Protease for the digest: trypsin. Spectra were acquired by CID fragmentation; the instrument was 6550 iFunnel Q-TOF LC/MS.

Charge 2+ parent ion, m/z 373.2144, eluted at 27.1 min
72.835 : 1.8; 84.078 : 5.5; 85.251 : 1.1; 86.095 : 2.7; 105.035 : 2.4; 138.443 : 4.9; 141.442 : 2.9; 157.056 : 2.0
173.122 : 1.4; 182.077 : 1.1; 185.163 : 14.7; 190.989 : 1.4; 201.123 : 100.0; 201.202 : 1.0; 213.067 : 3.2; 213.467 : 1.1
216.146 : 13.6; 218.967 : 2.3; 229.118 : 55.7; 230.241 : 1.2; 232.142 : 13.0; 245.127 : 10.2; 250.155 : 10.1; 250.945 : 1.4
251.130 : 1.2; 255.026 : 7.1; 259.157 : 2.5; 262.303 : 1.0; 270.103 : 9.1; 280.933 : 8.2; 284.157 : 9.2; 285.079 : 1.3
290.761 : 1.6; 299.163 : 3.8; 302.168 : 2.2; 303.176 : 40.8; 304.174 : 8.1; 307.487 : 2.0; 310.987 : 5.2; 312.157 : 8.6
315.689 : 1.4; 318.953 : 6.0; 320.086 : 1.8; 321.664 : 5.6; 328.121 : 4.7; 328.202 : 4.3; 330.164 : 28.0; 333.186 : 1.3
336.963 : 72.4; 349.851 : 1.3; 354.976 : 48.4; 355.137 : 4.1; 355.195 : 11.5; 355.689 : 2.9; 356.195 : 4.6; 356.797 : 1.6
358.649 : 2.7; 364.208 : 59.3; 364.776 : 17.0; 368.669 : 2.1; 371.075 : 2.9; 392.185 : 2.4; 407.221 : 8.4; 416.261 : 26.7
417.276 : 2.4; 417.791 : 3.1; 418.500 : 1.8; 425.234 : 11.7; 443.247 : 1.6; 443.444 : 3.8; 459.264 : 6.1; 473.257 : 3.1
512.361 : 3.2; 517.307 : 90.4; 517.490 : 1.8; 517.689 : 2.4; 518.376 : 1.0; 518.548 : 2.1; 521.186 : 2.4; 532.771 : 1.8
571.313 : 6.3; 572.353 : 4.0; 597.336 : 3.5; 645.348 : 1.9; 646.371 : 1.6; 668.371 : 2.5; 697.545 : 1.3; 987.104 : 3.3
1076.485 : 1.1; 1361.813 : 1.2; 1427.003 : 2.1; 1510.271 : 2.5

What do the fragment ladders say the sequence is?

Precursor (2+) at m/z 373.2144: neutral mass 744.414 Da.

y series read C-terminus first; origin at water plus a proton (19.018):
y2 232.142: +213.124 = tentatively G + R, or N + V, order unknown
y3 303.176: +71.034 = A
y4 416.261: +113.085 = L/I
y5 517.307: +101.046 = T
From the last y ion to the intact peptide (MH+): 228.11 = tentatively D + L/I, or E + V, order unknown

b series, read from the N-terminus, beginning at a proton (1.007):
b2 229.118: +228.111 = tentatively D + L/I, or E + V, or M + P, order unknown
b3 330.164: +101.046 = T
b4 443.247: +113.083 = L/I
b? 571.313: +128.066 = tentatively Q, or A + G, order unknown
The gap from the last b ion to the whole peptide (MH+, less water) is 156.10, which corresponds to R

The complement of y 232.142 lies 57.03 from b 571.313: G

Partial sequence: (228.111 Da)TLAGR. Any L could be I.

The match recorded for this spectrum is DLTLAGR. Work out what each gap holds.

228.111: DL, 228.111 by calculation
The whole peptide comes to 744.413 Da, against 744.414 measured.

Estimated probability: 95%
Fragment annotation: imm(L/I) at 86.10, a2 at 201.12, b2 at 229.12, y2 at 232.14, y5-H2O^2 at 250.16, y5^2 at 259.16, a3 at 302.17, y3 at 303.18, b3-H2O at 312.16, b3 at 330.16, precursor-H2O^2 at 364.21, y4 at 416.26, b4-H2O at 425.23, b4 at 443.25, y5 at 517.31, b6 at 571.31